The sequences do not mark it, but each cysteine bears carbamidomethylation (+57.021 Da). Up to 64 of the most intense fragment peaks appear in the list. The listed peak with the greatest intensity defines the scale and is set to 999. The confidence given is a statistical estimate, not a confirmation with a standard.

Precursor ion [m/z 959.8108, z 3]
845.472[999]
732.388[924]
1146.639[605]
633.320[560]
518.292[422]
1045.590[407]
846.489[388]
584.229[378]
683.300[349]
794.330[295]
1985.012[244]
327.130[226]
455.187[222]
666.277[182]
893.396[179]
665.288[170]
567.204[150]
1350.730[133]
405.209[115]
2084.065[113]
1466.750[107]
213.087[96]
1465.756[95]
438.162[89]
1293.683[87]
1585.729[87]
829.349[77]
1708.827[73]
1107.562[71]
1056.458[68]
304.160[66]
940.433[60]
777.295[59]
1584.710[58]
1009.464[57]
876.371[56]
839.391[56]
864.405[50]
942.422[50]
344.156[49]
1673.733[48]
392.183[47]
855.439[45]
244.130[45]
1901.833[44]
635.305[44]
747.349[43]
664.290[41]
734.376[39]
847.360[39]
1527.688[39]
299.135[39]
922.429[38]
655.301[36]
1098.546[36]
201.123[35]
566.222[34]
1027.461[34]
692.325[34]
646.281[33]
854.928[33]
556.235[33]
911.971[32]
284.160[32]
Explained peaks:
- 201.123: internal SI
- 213.087: internal PD
- 244.130: internal DK
- 304.160: y2
- 327.130: internal PDN
- 392.183: internal EVY
- 405.209: y3
- 455.187: internal PDNQ
- 518.292: y4
- 584.229: internal PDNQE
- 633.320: y5
- 665.288: b6
- 683.300: internal PDNQEV
- 732.388: y6
- 777.295: b7-17
- 794.330: b7
- 845.472: y7
- 854.928: y15^2
- 876.371: b8-17
- 893.396: b8
- 1045.590: y9
- 1056.458: b9
- 1098.546: y19-17^2
- 1146.639: y10
- 1293.683: y11
- 1350.730: y12
- 1465.756: y13
- 1466.750: y13+i
- 1527.688: b13
- 1584.710: b14
- 1901.833: b17-18
- 1985.012: y17
- 2084.065: y18
Sequence: (pyro)-QVPDNQEVYIDKDGFTSIIVDITER
ID confidence: 99%
Modifications: cyclisation to pyroglutamate on the N-terminus; Monoisotopic mass: 2876.4080 Da; Matched intensity: 78%; Protein: Ran guanine nucleotide release factor (SMACR_05916, A0A8S8ZTW3); Residues: 30-54

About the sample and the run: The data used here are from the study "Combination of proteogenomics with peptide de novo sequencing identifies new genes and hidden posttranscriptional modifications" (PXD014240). The material is from Sordaria macrospora. The sample: strain: R19027 (wild type); genotype: wild type; genome: PRJNA391581; material: mycelium; time: 7 days; medium: BMM liquid medium; method: trypsin digestion, pH 8. Digestion: trypsin.